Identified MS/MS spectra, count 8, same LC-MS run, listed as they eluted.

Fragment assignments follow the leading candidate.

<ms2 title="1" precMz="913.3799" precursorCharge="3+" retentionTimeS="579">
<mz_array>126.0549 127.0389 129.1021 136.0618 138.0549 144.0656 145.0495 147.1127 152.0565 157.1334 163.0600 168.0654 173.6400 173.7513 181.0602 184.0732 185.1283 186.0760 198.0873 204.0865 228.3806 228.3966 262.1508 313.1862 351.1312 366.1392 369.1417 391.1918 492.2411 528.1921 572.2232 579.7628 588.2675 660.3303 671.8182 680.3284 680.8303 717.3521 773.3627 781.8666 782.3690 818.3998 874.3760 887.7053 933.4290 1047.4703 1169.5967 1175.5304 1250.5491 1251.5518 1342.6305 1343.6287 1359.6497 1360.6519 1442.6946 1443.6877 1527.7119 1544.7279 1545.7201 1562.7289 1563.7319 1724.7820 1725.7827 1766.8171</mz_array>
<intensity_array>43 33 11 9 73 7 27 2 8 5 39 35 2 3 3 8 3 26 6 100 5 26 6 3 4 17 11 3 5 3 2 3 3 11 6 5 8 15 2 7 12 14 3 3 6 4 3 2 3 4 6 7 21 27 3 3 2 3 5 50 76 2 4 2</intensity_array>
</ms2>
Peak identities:
y_2 +SR	262.15
y_3 +E	391.19
y_4 +T	492.24
y_6 +PA	660.33
y_7 +G	717.35
y_8 +T	818.40
y_9 +D	933.43
y_10 +N	1047.47
y_11 +Q	1175.53
y_11++	588.27
b_2 +AL	185.13
b_3 +Q	313.19
a_2	157.13
HexNAc fragment oxonium	138.05
HexNAc fragment oxonium	144.07
HexNAc-2H2O oxonium	168.07
HexNAc-H2O oxonium	186.08
HexNAc oxonium	204.09
HexHexNAc oxonium	366.14
Hex2HexNAc oxonium	528.19
Y0++	680.33
Y1++	781.87
Y0	1359.65
Y1	1562.73
Y0++ M+1	680.83
Y1++ M+1	782.37
Y0 M+1	1360.65
Y1 M+1	1563.73
Possible sequences:
1. ALQN(HexNAc2Hex6)DTGPATESR (probable)

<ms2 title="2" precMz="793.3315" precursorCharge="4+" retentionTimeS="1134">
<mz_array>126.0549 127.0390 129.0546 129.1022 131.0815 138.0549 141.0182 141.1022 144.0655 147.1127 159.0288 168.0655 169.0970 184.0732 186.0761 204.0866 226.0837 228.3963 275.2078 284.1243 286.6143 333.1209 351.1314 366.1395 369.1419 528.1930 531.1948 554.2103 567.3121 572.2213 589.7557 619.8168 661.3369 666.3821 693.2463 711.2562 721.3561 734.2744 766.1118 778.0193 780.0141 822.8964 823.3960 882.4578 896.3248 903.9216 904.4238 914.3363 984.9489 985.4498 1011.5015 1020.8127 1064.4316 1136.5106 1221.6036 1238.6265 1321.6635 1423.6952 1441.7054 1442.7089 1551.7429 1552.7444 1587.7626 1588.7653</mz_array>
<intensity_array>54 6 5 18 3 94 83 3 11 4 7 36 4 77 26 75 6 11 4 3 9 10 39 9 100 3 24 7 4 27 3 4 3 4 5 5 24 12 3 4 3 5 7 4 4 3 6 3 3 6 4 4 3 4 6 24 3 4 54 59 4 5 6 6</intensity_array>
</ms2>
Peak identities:
y_1 +K	147.11
y_4 +EKY	567.31
y_5 +V	666.38
y_7 +TD	882.46
y_8 +E	1011.50
y_1-H2O	129.10
HexNAc fragment oxonium	138.05
HexNAc fragment oxonium	144.07
HexNAc-2H2O oxonium	168.07
HexNAc-H2O oxonium	186.08
HexNAc oxonium	204.09
HexHexNAc oxonium	366.14
Hex2HexNAc oxonium	528.19
Y0++	619.82
Y1++	721.36
Y2++	822.90
Y3++	903.92
Y4++	984.95
Y0	1238.63
Y1	1441.71
Y1+Fuc	1587.76
Y2++ M+1	823.40
Y3++ M+1	904.42
Y4++ M+1	985.45
Y1 M+1	1442.71
Y1+Fuc M+1	1588.77
Possible sequences:
1. IN(HexNAc4Hex6Fuc1)ETDVEKYK at M+1 (probable)

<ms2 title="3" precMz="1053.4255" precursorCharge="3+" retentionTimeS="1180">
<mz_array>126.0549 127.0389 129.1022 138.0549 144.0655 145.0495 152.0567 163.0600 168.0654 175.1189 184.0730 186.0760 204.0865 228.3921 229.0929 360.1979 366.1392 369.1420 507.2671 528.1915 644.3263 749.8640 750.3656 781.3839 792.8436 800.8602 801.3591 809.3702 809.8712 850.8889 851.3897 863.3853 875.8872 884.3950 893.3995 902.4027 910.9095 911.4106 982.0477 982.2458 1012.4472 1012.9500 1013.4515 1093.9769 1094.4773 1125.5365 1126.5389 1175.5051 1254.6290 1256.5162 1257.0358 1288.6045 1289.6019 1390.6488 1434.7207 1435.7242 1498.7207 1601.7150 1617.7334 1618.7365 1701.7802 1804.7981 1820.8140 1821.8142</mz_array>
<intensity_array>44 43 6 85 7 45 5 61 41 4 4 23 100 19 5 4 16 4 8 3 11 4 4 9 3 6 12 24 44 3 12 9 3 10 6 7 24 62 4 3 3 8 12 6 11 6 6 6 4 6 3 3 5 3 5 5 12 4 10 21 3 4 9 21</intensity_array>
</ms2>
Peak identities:
y_1 +R	175.12
y_3 +AN	360.20
y_4 +F	507.27
y_5 +H	644.33
y_6 +H	781.38
y_9 +AC(cam)L	1125.54
y_10 +Y	1288.60
b_2 +NN	229.09
HexNAc fragment oxonium	138.05
HexNAc fragment oxonium	144.07
HexNAc-2H2O oxonium	168.07
HexNAc-H2O oxonium	186.08
HexNAc oxonium	204.09
HexHexNAc oxonium	366.14
Hex2HexNAc oxonium	528.19
Y0++	809.37
Y1++	910.91
Y2++	1012.45
Y0	1617.73
Y1	1820.81
Y0++ M+1	809.87
y_9 M+1	1126.54
y_10 M+1	1289.60
Possible sequences:
1. N(HexNAc2Hex7)NTYAC(cam)LHHFANR (probable)

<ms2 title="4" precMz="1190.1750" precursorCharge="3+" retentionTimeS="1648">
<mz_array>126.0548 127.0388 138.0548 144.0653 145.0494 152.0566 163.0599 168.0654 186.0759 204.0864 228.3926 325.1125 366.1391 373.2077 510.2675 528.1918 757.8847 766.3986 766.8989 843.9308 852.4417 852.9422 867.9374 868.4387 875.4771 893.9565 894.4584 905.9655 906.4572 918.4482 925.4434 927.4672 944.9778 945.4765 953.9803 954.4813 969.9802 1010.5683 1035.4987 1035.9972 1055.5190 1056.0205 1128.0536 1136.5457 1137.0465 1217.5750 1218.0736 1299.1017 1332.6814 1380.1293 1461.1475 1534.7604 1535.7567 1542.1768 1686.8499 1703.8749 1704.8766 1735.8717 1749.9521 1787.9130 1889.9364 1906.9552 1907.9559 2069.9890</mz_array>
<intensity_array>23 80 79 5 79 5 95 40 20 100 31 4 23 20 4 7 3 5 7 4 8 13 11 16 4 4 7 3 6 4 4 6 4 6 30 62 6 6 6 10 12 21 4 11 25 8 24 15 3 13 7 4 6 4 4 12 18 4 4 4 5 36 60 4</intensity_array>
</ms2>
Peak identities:
y_3 +PEK	373.21
y_4 +H	510.27
y_9	1010.57
y_13++	766.40
y_13-NH3++	757.88
HexNAc fragment oxonium	138.05
HexNAc fragment oxonium	144.07
HexNAc-2H2O oxonium	168.07
HexNAc-H2O oxonium	186.08
HexNAc oxonium	204.09
HexHexNAc oxonium	366.14
Hex2HexNAc oxonium	528.19
Y0++	852.44
Y1++	953.98
Y2++	1055.52
Y3++	1136.55
Y4++	1217.58
Y0	1703.87
Y1	1906.96
y_13++ M+1	766.90
Y0++ M+1	852.94
Y1++ M+1	954.48
Y2++ M+1	1056.02
Y3++ M+1	1137.05
Y0 M+1	1704.88
Y1 M+1	1907.96
Possible sequences:
1. ATPFN(HexNAc2Hex9)YTTGKLHPEK (probable)

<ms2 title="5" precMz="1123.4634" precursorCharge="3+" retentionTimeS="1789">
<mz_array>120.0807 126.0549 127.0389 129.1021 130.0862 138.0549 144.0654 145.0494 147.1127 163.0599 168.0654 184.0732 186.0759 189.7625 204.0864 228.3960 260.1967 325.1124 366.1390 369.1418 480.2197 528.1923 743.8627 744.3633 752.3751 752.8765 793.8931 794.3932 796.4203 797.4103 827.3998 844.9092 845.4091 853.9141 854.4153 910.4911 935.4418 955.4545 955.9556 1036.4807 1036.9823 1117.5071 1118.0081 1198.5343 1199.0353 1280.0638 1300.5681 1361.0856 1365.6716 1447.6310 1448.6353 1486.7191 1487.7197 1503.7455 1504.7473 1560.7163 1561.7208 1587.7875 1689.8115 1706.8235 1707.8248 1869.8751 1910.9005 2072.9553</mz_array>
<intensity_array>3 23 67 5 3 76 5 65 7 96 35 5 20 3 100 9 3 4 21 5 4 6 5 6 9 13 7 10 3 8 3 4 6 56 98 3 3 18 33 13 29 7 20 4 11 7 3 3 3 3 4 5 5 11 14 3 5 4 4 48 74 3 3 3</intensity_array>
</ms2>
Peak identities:
y_1 +K	147.11
y_2 +I	260.20
y_7	797.41
y_8 +I	910.49
b_4	480.22
y_1-H2O	129.10
y_1-NH3	130.09
HexNAc fragment oxonium	138.05
HexNAc fragment oxonium	144.07
HexNAc-2H2O oxonium	168.07
HexNAc-H2O oxonium	186.08
HexNAc oxonium	204.09
HexHexNAc oxonium	366.14
Hex2HexNAc oxonium	528.19
Y0++	752.38
Y1++	853.91
Y2++	955.45
Y3++	1036.48
Y4++	1117.51
Y5++	1198.53
Y0	1503.75
Y1	1706.82
immonium F	120.08
Y0++ M+1	752.88
Y1++ M+1	854.42
Y2++ M+1	955.96
Y3++ M+1	1036.98
Y5++ M+1	1199.04
Y0 M+1	1504.75
Y1 M+1	1707.82
Possible sequences:
1. DVQHN(HexNAc2Hex9)ISSSEFIK (probable)

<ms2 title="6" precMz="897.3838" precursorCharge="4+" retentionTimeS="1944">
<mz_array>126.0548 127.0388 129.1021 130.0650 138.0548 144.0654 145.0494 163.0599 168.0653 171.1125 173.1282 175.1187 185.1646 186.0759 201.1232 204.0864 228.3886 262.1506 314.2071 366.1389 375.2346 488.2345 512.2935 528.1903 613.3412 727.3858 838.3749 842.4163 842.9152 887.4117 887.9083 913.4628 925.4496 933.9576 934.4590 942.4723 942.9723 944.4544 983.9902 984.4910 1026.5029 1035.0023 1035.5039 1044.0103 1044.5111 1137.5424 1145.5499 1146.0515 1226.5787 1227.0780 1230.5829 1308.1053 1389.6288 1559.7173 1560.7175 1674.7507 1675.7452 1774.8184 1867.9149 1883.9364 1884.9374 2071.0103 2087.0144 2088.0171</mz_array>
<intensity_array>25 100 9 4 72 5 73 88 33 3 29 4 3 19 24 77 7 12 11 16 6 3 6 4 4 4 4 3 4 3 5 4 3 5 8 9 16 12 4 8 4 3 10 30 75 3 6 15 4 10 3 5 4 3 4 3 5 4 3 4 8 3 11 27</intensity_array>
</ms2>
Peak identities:
y_1 +R	175.12
y_2 +S	262.15
y_3 +I	375.23
y_4 +H	512.29
y_5 +T	613.34
y_6 +N	727.39
y_14++	842.42
b_2 +TV	201.12
b_3 +I	314.21
a_2	173.13
HexNAc fragment oxonium	138.05
HexNAc fragment oxonium	144.07
HexNAc-2H2O oxonium	168.07
HexNAc-H2O oxonium	186.08
HexNAc oxonium	204.09
HexHexNAc oxonium	366.14
Hex2HexNAc oxonium	528.19
Y0++	942.47
Y1++	1044.01
Y2++	1145.55
Y3++	1226.58
Y0	1883.94
Y1	2087.01
y_14++ M+1	842.92
Y0++ M+1	942.97
Y1++ M+1	1044.51
Y2++ M+1	1146.05
Y3++ M+1	1227.08
Y0 M+1	1884.94
Y1 M+1	2088.02
Possible sequences:
1. TVIVDNNTWNNTHISR, carrying an N-glycan of composition HexNAc2Hex8 (+1702.581 Da) at an undetermined site (probable)

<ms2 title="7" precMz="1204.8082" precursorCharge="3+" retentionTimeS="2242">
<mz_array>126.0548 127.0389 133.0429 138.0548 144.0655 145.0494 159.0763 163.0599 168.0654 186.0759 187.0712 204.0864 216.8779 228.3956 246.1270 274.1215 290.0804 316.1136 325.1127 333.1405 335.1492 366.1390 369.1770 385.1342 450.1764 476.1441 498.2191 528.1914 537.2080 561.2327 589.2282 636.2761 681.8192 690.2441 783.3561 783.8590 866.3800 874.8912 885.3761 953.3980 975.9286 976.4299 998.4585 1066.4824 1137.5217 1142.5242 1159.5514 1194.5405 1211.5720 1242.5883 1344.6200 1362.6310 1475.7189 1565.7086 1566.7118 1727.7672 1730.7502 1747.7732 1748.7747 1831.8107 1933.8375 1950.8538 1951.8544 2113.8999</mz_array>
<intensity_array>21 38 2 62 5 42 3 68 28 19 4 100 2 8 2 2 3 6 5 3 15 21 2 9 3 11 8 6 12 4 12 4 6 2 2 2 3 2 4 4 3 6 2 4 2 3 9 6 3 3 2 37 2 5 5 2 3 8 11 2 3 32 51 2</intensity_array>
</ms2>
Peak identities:
y_2 +C(cam)R	335.15
y_3 +D	450.18
y_4 +S	537.21
y_5 +V	636.28
y_11	1159.55
b_2 +DA	187.07
b_3 +E	316.11
b_4 +C(cam)	476.14
b_5 +L	589.23
b_9	885.38
b_10 +L	998.46
b_12 +NV	1211.57
y_11-NH3	1142.52
b_12-NH3	1194.54
a_2	159.08
a_5	561.23
HexNAc fragment oxonium	138.05
HexNAc fragment oxonium	144.07
HexNAc-2H2O oxonium	168.07
HexNAc-H2O oxonium	186.08
HexNAc oxonium	204.09
HexHexNAc oxonium	366.14
Hex2HexNAc oxonium	528.19
Y1++	975.93
Y0	1747.77
Y1	1950.85
internal C(cam)L-CO	246.13
internal C(cam)L	274.12
internal EC(cam)	290.08
immonium C(cam)	133.04
Y1++ M+1	976.43
Y0 M+1	1748.77
Y1 M+1	1951.85
Possible sequences:
1. DAEC(cam)LPAGALN(HexNAc2Hex9)VSDC(cam)R (probable)

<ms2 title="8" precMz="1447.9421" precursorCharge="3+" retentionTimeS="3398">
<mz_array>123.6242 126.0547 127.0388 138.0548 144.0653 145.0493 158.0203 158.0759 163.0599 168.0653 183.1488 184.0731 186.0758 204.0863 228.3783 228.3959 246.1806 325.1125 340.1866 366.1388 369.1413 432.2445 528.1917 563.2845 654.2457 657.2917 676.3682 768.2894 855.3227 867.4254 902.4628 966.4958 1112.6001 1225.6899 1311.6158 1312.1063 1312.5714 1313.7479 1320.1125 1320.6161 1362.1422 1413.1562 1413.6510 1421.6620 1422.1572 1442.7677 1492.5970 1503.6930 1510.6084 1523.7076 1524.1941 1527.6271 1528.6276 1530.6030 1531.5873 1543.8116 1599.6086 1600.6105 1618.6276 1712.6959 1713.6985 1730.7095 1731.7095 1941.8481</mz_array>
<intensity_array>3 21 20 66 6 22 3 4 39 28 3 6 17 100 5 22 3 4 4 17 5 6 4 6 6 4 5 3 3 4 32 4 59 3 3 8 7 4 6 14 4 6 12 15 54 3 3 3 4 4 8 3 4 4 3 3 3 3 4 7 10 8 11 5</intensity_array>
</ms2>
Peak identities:
y_2 +VK	246.18
y_4 +GE	432.24
y_5 +M	563.28
y_6 +L	676.37
y_8 +PE	902.46
y_10 +PL	1112.60
y_11 +I	1225.69
b_6	654.25
b_7 +N	768.29
b_8 +S	855.32
b_14	1527.63
b_14-NH3	1510.61
HexNAc fragment oxonium	138.05
HexNAc fragment oxonium	144.07
HexNAc-2H2O oxonium	168.07
HexNAc-H2O oxonium	186.08
HexNAc oxonium	204.09
HexHexNAc oxonium	366.14
Hex2HexNAc oxonium	528.19
Y0++	1320.11
Y1++	1421.66
internal LPE	340.19
internal PELMGE	657.29
Y0++ M+1	1320.62
b_14 M+1	1528.63
Possible sequences:
1. SEANHDNSN(HexNAc2Hex8)QTESIPLPELMGEVK (probable)

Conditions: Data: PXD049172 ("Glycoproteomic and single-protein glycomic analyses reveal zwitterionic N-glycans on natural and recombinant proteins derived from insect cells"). The study's record names Spodoptera frugiperda and Trichoplusia ni. Sf9 cells grown 4 days in plain IPL-41 medium, lysed in urea, reduced, alkylated and trypsin-digested; C18-SPE cleanup, then IP-HILIC (TSK-Amide 80) glycopeptide fractionation; data-dependent nanoLC-ESI-MS/MS on an Orbitrap Exploris 480. The digest was prepared with trypsin. Data were collected on Orbitrap Exploris 480.